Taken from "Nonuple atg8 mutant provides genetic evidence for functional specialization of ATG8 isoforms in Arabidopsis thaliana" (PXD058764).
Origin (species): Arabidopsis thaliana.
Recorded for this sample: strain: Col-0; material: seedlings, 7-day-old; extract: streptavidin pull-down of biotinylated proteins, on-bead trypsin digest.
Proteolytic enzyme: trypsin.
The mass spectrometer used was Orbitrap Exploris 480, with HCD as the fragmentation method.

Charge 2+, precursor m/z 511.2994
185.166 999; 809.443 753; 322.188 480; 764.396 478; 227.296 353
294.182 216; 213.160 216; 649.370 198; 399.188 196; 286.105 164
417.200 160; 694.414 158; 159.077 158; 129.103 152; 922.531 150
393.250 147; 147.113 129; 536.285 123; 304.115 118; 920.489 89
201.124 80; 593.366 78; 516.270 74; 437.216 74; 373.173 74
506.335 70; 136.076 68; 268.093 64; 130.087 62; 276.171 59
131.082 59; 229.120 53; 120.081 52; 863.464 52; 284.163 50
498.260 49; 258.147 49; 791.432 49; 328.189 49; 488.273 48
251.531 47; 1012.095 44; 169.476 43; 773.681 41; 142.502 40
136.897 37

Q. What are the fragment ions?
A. 120.081 is F immonium, 129.103 is y1-H2O, 130.087 is y1-NH3, 147.113 is y1, 185.166 is a2, 201.124 is internal SL, 213.160 is b2, 229.120 is internal ID, 276.171 is y2-H2O, 286.105 is internal DTS-H2O, 294.182 is y2, 304.115 is internal DTS, 328.189 is b3, 393.250 is y3, 417.200 is internal IDTS, 488.273 is a5, 498.260 is b5-H2O, 506.335 is y4, 516.270 is b5, 593.366 is y5, 694.414 is y6, 791.432 is y7-H2O, 809.443 is y7, 922.531 is y8

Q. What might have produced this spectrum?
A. VIDTSLVFK, 99%

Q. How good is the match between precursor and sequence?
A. The calculated value is m/z 511.3001, and the resulting error is -1.3 ppm.